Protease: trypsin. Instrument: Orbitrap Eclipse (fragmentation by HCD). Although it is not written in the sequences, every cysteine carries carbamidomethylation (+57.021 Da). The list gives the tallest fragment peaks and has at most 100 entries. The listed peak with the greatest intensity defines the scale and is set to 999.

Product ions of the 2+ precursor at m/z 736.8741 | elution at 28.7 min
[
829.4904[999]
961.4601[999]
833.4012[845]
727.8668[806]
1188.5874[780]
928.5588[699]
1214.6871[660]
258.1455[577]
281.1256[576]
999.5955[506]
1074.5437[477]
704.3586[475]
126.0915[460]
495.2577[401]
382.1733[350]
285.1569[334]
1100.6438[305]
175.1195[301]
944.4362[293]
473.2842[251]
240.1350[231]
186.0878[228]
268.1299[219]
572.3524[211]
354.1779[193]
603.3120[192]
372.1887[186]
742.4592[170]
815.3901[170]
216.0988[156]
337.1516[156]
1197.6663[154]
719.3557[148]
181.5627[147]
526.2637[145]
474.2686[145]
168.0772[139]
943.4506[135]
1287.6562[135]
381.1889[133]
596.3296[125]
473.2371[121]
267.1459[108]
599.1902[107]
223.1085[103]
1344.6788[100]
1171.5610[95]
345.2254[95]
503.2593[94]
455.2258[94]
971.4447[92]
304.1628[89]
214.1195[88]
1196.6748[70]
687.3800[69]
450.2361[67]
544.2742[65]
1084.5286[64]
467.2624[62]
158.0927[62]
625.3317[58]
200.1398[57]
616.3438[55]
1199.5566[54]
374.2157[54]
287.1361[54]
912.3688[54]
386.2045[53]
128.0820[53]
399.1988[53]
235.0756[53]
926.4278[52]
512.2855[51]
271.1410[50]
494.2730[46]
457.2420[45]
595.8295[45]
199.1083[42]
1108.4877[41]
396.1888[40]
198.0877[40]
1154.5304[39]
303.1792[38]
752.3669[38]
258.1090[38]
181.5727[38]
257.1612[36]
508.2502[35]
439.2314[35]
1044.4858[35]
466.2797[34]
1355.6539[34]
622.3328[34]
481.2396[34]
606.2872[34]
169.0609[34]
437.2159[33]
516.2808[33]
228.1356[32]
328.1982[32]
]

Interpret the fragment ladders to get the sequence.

The precursor at m/z 736.8741 with charge 2+ has a neutral mass of 1471.734 Da.

The y series is read from the C-terminus and starts from water plus a proton (19.018):
y1 175.1195: +156.1017 = R
y2 304.1628: +129.0433 = E
y ion 474.2686: +170.1058 = a gap consistent with A + V, or G + L/I
y ion 603.3120: +129.0434 = E
y ion 704.3586: +101.0466 = T
y ion 833.4012: +129.0426 = E
y ion 961.4601: +128.0589 = Q
y ion 1074.5437: +113.0836 = L/I
y ion 1188.5874: +114.0437 = N
y ion 1287.6562: +99.0688 = V
y ion 1344.6788: +57.0226 = G
What remains between the final y ion and the whole peptide (MH+)? 128.06 = Q

b series read N-terminus first; origin at a proton (1.007):
b2 186.0878: +185.0805 = a gap consistent with A + N, or G + Q
b3 285.1569: +99.0691 = V
b4 399.1988: +114.0419 = N
b5 512.2855: +113.0867 = L/I

Together the steps give QGVNLQETE<gap 170.1058>ER, with each open stretch written as its mass. Mass does not tell L from I, so L stands for either.

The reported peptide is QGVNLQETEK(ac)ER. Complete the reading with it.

170.1058: K(ac), 170.106 by calculation
Whole peptide: calculated 1471.727 Da, measured 1471.734.

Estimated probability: 99%
Matched peaks: 126.0915 (imm(K(ac)-NH3)) | 158.0927 (a2) | 168.0772 (b2-H2O) | 169.0609 (b2-NH3) | 175.1195 (y1) | 186.0878 (b2) | 200.1398 (int(NL-CO)) | 214.1195 (int(VN)) | 228.1356 (int(NL)) | 257.1612 (a3) | 258.1090 (int(QE)) | 267.1459 (b3-H2O) | 268.1299 (b3-NH3) | 271.1410 (int(GVN)) | 285.1569 (b3) | 287.1361 (y2-NH3) | 304.1628 (y2) | 381.1889 (b4-H2O) | 382.1733 (b4-NH3) | 399.1988 (b4) | 457.2420 (y3-NH3) | 474.2686 (y3) | 494.2730 (b5-H2O) | 495.2577 (b5-NH3) | 512.2855 (b5) | 603.3120 (y4) | 622.3328 (b6-H2O) | 704.3586 (y5) | 727.8668 (parent-H2O²⁺) | 815.3901 (y6-H2O) | 833.4012 (y6) | 943.4506 (y7-H2O) | 944.4362 (y7-NH3) | 961.4601 (y7) | 1074.5437 (y8) | 1171.5610 (y9-NH3) | 1188.5874 (y9) | 1287.6562 (y10) | 1344.6788 (y11)